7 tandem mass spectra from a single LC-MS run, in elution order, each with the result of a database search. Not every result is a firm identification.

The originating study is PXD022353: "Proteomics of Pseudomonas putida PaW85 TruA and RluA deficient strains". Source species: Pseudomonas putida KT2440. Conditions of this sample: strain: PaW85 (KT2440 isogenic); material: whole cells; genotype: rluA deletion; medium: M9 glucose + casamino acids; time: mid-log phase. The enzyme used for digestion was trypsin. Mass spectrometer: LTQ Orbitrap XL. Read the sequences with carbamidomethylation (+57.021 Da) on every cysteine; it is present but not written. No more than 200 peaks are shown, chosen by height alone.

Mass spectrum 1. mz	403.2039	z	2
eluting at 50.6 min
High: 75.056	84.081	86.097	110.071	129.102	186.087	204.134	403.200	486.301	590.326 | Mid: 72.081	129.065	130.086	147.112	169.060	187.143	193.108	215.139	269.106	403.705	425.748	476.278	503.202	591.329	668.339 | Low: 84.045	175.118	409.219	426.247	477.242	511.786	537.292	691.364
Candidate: HMSFVGK
Conf.: 99%
Close rivals: n/a
PTMs: none; Precursor mass error: -2.5 ppm; Bonds covered: 5 of 6; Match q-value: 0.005; From protein: Dual-action ribosomal maturation protein DarP (darP, Q88PA9); Taxon: Pseudomonas putida
Fragment assignments: 72.081 immonium V, 84.081 immonium K-NH3, 110.071 immonium H, 129.102 y1-H2O, 130.086 y1-NH3, 147.112 y1, 204.134 y2, 269.106 b2, 403.200 precursor²⁺, 403.705 precursor²⁺ iso1, 503.202 b4, 537.292 y5, 668.339 y6

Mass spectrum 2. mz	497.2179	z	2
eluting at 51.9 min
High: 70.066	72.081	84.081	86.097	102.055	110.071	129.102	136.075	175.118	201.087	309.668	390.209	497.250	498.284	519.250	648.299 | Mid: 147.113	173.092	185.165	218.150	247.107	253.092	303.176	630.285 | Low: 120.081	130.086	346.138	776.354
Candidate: [-17.0265]-QYAEESGAR
Conf.: 99%
Close rivals: n/a
PTMs: cyclisation to pyroglutamate on the N-terminus; Precursor mass error: +1.3 ppm; Bonds covered: 5 of 8; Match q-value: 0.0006; From protein: Ornithine carbamoyltransferase, catabolic (arcB, Q88P53); Taxon: Pseudomonas putida
Fragment assignments: 102.055 immonium E, 136.075 immonium Y, 175.118 y1, 247.107 a2, 303.176 y3, 346.138 b3, 390.209 y4, 519.250 y5, 630.285 y6-H2O, 648.299 y6

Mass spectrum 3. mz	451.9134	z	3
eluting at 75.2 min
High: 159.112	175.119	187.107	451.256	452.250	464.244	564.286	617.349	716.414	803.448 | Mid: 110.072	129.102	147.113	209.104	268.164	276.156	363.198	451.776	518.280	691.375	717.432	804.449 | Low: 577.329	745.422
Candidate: AHNGAIVNLTSTR
Conf.: 99%
Close rivals: n/a
PTMs: none; Precursor mass error: +1.7 ppm; Bonds covered: 7 of 12; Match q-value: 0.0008; From protein: Enzyme (PP_2002, Q88LD3); Taxon: Pseudomonas putida
Fragment assignments: 110.072 immonium H, 175.119 y1, 209.104 b2, 363.198 y3, 464.244 y4, 564.286 b6, 577.329 y5, 691.375 y6

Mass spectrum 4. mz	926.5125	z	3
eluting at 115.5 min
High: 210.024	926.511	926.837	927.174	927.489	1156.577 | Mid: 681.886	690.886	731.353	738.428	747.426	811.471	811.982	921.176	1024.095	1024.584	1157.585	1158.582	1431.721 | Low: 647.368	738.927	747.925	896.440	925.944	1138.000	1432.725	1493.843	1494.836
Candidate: AHKRPGYVAVTLSLKPTGVAPGDVTDK
Conf.: 60%
Close rivals: something unlisted (confidence 40%)
Fragment assignments: 647.368 b6, 681.886 b13-H2O²⁺, 690.886 b13²⁺, 731.353 y7, 738.428 b14-H2O²⁺, 738.927 b14-H2O²⁺ iso1, 747.426 b14²⁺, 747.925 b14²⁺ iso1, 811.471 b15²⁺, 926.511 precursor³⁺, 1024.095 b20²⁺, 1156.577 y12, 1157.585 y12 iso1, 1158.582 y12 iso2, 1493.843 b14, 1494.836 b14 iso1

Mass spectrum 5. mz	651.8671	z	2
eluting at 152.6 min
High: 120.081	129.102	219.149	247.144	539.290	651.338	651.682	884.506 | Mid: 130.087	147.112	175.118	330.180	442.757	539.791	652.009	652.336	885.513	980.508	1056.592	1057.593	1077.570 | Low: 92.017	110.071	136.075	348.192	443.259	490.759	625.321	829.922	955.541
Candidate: FVTAPDGELLIK
Conf.: 90%
Close rivals: n/a
PTMs: none; Precursor mass error: -2.7 ppm; Bonds covered: 4 of 11; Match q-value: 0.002; From protein: TonB-dependent receptor (PP_3612, Q88GV5); Taxon: Pseudomonas putida
Fragment assignments: 120.081 immonium F, 129.102 y1-H2O, 130.087 y1-NH3, 147.112 y1, 219.149 a2, 247.144 b2, 330.180 b3-H2O, 348.192 b3, 442.757 y8²⁺, 443.259 y8²⁺ iso1, 625.321 int(PDGELL), 884.506 y8, 885.513 y8 iso1, 955.541 y9, 1056.592 y10, 1057.593 y10 iso1

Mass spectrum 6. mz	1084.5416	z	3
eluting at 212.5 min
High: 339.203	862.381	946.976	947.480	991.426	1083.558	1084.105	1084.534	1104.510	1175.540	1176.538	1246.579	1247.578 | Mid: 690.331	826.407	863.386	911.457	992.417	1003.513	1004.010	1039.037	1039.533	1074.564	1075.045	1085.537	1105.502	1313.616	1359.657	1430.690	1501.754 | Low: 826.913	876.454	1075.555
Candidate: IKSYHDYGTFTPLQVAAIAALEGDQQCVR
Conf.: 90%
Close rivals: n/a
PTMs: only the fixed ones; Precursor mass error: -1.6 ppm; Bonds covered: 11 of 28; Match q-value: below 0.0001; From protein: Aminotransferase (alaC, Q88PN2); Taxon: Pseudomonas putida
Fragment assignments: 339.203 int(PLQ), 690.331 y5, 826.407 b14²⁺, 826.913 b14²⁺ iso1, 862.381 y7, 863.386 y7 iso1, 911.457 b16²⁺, 946.976 b17²⁺, 947.480 b17²⁺ iso1, 991.426 y8, 1003.513 b18²⁺, 1004.010 b18²⁺ iso1, 1039.037 b19²⁺, 1039.533 b19²⁺ iso1, 1074.564 b20²⁺, 1084.534 precursor³⁺, 1104.510 y9, 1175.540 y10, 1176.538 y10 iso1, 1246.579 y11, 1247.578 y11 iso1, 1313.616 b11, 1359.657 y12, 1430.690 y13, 1501.754 y14

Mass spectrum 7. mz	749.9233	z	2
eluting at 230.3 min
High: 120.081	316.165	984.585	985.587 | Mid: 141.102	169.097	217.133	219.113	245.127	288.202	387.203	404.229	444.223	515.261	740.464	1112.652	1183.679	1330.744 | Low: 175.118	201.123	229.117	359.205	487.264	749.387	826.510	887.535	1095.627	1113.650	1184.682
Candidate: APFAQPFPLLELR
Conf.: 99%
Close rivals: n/a
PTMs: none; Precursor mass error: -1.6 ppm; Bonds covered: 8 of 12; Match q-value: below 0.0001; From protein: Zinc finger/thioredoxin putative domain-containing protein (PP_4819, Q88DK6); Taxon: Pseudomonas putida
Fragment assignments: 120.081 immonium F, 141.102 a2, 169.097 b2, 175.118 y1, 217.133 int(PF-CO), 219.113 int(FA), 245.127 int(PF), 288.202 y2, 316.165 b3, 359.205 a4, 387.203 b4, 444.223 int(PFAQ), 487.264 a5, 515.261 b5, 740.464 y6, 887.535 y7, 984.585 y8, 985.587 y8 iso1, 1095.627 y9-NH3, 1112.652 y9, 1113.650 y9 iso1, 1183.679 y10, 1184.682 y10 iso1, 1330.744 y11